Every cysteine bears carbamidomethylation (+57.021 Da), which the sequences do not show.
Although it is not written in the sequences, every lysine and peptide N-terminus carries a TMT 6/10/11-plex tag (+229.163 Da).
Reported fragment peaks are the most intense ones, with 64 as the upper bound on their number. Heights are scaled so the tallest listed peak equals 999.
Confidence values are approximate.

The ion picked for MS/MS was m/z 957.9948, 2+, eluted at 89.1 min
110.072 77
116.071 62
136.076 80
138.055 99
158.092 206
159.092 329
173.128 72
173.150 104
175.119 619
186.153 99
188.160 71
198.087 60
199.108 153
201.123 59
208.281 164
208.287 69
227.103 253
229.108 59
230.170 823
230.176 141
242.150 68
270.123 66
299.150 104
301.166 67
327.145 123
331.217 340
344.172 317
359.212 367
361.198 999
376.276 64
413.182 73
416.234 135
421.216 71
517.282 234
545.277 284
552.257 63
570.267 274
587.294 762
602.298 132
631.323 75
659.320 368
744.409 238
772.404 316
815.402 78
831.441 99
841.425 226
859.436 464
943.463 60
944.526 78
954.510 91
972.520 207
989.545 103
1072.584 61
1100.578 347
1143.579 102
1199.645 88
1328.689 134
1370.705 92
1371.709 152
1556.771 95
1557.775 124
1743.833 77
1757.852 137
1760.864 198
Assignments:
  175.119 y1
  361.198 y2
  587.294 y4
  815.402 y6
  943.463 y7
  1143.579 y9
  1370.705 y12
  1556.771 y14
  359.212 b1
  416.234 b2
  545.277 b3
  602.298 b4
  659.320 b5
  772.404 b6
  859.436 b7
  972.520 b8
  1100.578 b9
  1199.645 b10
  1328.689 b11
  158.092 y1-17
  344.172 y2-17
  570.267 y4-17
  841.425 b7-18
  954.510 b8-18
  331.217 a1
  517.282 a3
  631.323 a5
  744.409 a6
  831.441 a7
  944.526 a8
  1072.584 a9
  173.128 internal LS-28
  199.108 internal EP-28
  201.123 internal LS
  227.103 internal EP
  242.150 internal LQ
  413.182 internal PEW
  159.092 Imm-W
  230.170 cleaved tag
  1371.709 y12 M+1
  1557.775 y14 M+1
Best candidate: EGEGGLSLQVEPEWR
Estimated confidence: 0.99
Modifications: only the fixed ones; Bond coverage: 13 of 14; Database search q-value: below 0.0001; Source protein: Helicase MOV-10 (MOV10, Q9HCE1); Species: Homo sapiens; Precursor neutral mass: 1913.975 Da

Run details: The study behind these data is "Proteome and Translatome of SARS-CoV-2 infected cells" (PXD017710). Origin (species): Homo sapiens. Experimental condition: run type: fraction series; material: cells; fraction: 2. Digest: trypsin. Fragmentation was carried out by HCD, with Q Exactive HF as the instrument.